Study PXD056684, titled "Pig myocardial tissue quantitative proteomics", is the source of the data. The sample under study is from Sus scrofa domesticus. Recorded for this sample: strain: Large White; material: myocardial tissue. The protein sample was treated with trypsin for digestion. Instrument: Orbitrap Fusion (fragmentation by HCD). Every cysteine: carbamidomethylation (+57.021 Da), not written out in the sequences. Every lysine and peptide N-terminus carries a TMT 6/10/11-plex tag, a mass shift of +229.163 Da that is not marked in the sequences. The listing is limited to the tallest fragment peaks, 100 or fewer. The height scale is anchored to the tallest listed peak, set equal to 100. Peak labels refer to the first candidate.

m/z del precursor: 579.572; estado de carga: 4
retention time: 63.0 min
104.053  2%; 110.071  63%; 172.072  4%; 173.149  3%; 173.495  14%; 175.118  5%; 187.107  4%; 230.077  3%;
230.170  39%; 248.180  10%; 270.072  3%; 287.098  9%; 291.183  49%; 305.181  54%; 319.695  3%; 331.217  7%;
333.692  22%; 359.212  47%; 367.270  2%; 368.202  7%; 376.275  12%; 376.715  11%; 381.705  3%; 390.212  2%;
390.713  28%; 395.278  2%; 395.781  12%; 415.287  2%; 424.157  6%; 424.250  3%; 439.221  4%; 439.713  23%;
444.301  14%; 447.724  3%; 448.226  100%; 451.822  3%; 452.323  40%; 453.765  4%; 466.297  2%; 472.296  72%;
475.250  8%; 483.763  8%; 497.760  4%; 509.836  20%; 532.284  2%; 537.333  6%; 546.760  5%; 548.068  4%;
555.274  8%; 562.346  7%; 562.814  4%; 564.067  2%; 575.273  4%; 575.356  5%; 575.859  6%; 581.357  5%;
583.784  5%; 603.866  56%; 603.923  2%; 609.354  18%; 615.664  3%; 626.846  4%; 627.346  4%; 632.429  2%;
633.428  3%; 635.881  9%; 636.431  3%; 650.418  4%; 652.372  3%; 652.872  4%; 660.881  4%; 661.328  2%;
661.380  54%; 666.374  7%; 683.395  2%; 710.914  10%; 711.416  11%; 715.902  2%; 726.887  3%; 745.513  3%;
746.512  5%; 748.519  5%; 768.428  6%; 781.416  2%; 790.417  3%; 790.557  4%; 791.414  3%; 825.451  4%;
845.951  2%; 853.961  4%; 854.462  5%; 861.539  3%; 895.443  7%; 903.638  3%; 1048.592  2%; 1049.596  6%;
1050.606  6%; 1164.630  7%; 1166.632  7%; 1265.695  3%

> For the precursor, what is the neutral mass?
Subtract 1.00728 from the m/z and multiply the result by 4: 2314.259 Da.

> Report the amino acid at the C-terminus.
Lysine, K.

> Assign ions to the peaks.
376.275  y_1 +K
367.270  y_2++ +K
790.557  y_3 +G
395.781  y_3++
903.638  y_4 +L
452.323  y_4++
509.836  y_5++ +D
575.356  y_6++ +M
603.866  y_7++ +G
661.380  y_8++ +D
710.914  y_9++ +V
768.428  y_10++ +D
825.451  y_11++ +N
853.961  y_12++ +G
359.212  b_1 +E
472.296  b_2 +I
609.354  b_3 +H
305.181  b_3++
666.374  b_4 +G
333.692  b_4++
390.713  b_5++ +N
895.443  b_6 +D
448.226  b_6++
497.760  b_7++ +V
555.274  b_8++ +D
583.784  b_9++ +G
652.372  y_8-H2O++
652.872  y_8-NH3++
381.705  b_5-H2O++
439.221  b_6-H2O++
439.713  b_6-NH3++
546.760  b_8-NH3++
575.273  b_9-NH3++
331.217  a_1
444.301  a_2
581.357  a_3
172.072  internal GN
230.077  internal ND
287.098  internal GND
415.287  internal GK
424.157  internal HGND
104.053  imm. M
110.071  imm. H
230.170  whole tag
575.859  y_6++ isotope
711.416  y_9++ isotope
854.462  y_12++ isotope

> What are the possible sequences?
EIHGNDVDGMDLGKK
Conf.: 99%